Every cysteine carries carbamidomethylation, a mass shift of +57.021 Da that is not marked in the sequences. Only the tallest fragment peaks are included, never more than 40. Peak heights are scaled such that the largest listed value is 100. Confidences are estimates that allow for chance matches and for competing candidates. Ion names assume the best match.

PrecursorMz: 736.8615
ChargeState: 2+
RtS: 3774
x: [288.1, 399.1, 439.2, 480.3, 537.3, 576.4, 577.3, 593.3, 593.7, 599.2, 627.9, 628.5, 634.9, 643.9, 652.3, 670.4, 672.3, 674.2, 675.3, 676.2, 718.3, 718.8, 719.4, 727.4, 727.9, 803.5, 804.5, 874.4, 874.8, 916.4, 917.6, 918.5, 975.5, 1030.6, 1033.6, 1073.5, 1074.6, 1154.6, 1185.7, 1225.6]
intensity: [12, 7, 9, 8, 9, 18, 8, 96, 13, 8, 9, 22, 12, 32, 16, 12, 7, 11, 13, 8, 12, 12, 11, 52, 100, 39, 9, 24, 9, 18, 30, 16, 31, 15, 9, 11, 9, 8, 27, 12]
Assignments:
674.2 → y5
803.5 → y6 +E
874.4 → y7 +A
975.5 → y8 +T
1185.7 → y10 +PL
593.3 → y10++
643.9 → y11++ +T
670.4 → b7
399.1 → y3-H2O
634.9 → y11-H2O++
480.3 → b5-H2O
652.3 → b7-H2O
288.1 → b3 or y2
727.9 → precursor-H2O++
804.5 → y6 13C
ID: GETPLTAEQEELR
Est. probability: 0.99
Mods: none | Formula: C61H101N17O25 | Theoretical neutral mass: 1471.7155 Da | Precursor mass error: -4.8 ppm | Backbone bonds with an ion: 6 of 12 | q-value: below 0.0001 | From protein: SAP domain-containing protein (AB1Y20_002707, A0AB34J8Q9) | Observed mass: 1471.708 Da

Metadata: Species sampled: Prymnesium parvum. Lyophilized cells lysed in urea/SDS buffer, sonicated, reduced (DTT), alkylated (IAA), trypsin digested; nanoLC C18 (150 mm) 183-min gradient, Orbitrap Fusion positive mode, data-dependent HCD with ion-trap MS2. Experimental condition: strain: 12B1; material: lyophilized cell pellet; extract: tryptic peptides (urea/SDS lysate). Proteolytic enzyme: trypsin. Mass spectrometer: Orbitrap Fusion. Fragmentation method: CID. Fragments were measured at unit resolution, so match them within 0.5 m/z.